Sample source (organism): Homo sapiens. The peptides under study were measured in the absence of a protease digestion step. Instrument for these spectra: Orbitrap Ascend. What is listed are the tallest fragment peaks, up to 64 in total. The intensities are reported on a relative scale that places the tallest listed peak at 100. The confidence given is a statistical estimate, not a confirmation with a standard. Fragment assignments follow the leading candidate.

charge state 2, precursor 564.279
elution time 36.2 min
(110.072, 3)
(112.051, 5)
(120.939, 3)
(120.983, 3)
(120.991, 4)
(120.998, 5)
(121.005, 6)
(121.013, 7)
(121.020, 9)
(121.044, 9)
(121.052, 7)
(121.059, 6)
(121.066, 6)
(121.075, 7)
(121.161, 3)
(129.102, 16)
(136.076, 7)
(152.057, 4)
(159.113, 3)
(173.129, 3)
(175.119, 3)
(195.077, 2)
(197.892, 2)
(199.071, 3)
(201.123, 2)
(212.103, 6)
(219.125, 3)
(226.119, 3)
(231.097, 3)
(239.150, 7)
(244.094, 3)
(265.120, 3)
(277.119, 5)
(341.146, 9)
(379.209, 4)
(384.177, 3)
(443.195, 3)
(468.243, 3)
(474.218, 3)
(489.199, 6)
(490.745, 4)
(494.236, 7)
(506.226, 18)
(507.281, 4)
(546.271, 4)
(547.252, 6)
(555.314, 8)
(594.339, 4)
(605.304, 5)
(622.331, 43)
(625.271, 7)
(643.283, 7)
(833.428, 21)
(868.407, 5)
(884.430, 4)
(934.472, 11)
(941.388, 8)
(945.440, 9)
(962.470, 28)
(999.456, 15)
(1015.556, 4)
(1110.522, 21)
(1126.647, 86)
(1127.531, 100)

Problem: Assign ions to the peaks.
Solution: 506.226 y4, 643.283 y5 +H, 884.430 y7 +LQ, 999.456 y8 +D, 622.331 b5, 833.428 b7 +PN, 962.470 b8 +E, 277.119 y2-H2O, 489.199 y4-NH3, 625.271 y5-H2O, 226.119 b2-H2O, 468.243 b4-NH3, 605.304 b5-NH3, 945.440 b8-NH3, 594.339 a5, 934.472 a8, 341.146 PNE internal, 379.209 LQH internal, 494.236 DLQH internal, 110.072 imm H

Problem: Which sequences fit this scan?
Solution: KDLQHPNEF [99%]